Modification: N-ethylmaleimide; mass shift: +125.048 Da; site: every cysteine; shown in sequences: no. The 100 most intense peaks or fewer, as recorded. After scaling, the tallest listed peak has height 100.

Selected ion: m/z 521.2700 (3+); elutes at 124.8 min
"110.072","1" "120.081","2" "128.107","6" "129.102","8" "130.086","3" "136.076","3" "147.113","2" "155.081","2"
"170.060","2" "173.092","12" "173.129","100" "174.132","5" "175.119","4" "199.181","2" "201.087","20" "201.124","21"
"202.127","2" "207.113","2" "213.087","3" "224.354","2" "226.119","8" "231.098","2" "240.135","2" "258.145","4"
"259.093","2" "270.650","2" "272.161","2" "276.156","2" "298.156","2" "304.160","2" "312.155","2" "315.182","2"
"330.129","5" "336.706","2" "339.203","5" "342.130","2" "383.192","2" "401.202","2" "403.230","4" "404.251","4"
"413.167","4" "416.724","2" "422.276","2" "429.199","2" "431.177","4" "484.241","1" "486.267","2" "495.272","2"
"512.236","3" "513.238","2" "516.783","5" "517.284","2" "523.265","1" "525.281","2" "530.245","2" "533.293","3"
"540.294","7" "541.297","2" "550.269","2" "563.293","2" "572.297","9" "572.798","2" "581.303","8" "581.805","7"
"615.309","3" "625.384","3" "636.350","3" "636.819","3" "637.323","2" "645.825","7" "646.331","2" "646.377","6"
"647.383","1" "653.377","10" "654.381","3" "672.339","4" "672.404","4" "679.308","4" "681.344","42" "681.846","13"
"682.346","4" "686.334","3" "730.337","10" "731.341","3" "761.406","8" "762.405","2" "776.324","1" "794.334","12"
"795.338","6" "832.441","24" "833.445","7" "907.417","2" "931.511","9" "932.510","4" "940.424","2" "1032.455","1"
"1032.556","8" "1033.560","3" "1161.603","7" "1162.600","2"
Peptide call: SIAEETVADLEKEK
Probability: 0.99
Mods: none | Formula: C66H112N16O27 | Mass error: -0.1 ppm | Share of listed intensity explained: 73% | Bond coverage: 12 of 13 | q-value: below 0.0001 | Organism: Drosophila melanogaster | Observed mass: 1560.788 Da | Order not shown by the fragments: S1-I2
Assigned peaks: y1-H2O 129.102, y1-NH3 130.086, y1 147.113, int. AE-CO 173.092, a2 173.129, a2 isotope 174.132, int. AE 201.087, b2 201.124, b2 isotope 202.127, int. ET-H2O 213.087, int. ET 231.098, y2-H2O 258.145, int. EE 259.093, b3 272.161, y2 276.156, y5-NH3^2+ 315.182, int. AEE 330.129, b4-H2O 383.192, b4 401.202, y3 404.251, y7^2+ 416.724, int. ADLE 429.199, int. AEET 431.177, b5-H2O 512.236, b5-H2O isotope 513.238, y9^2+ 516.783, y9^2+ isotope 517.284, b5 530.245, y4 533.293, y10-H2O^2+ 572.297, y10-H2O^2+ isotope 572.798, y10^2+ 581.303, y10^2+ isotope 581.805, y11-H2O^2+ 636.819, y11-H2O^2+ isotope 637.323, y11^2+ 645.825, y11^2+ isotope 646.331, y5 646.377, y5 isotope 647.383, y12-H2O^2+ 672.339, y12^2+ 681.344, y12^2+ isotope 681.846, y12^2+ 2nd isotope 682.346, y6 761.406, y6 isotope 762.405, y7 832.441, y7 isotope 833.445, y8 931.511, y8 isotope 932.510, y9 1032.556, y9 isotope 1033.560, y10 1161.603, y10 isotope 1162.600
Likely interfering peptide: KWPQLIDEM(ox)VER (3+), giving y1 175.119, y2 304.160, y3 403.230, b4 540.294, y4 550.269, b5 653.377, y5 679.308, y6 794.334, y7 907.417

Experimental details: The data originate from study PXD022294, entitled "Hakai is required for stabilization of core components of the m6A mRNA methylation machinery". Organism of origin: Drosophila melanogaster. Conditions of this sample: strain: S2R+; material: cells; genotype: control knockdown (lacZ dsRNA). The peptides come from proteins digested with trypsin. Which instrument and fragmentation? Q Exactive Plus and HCD.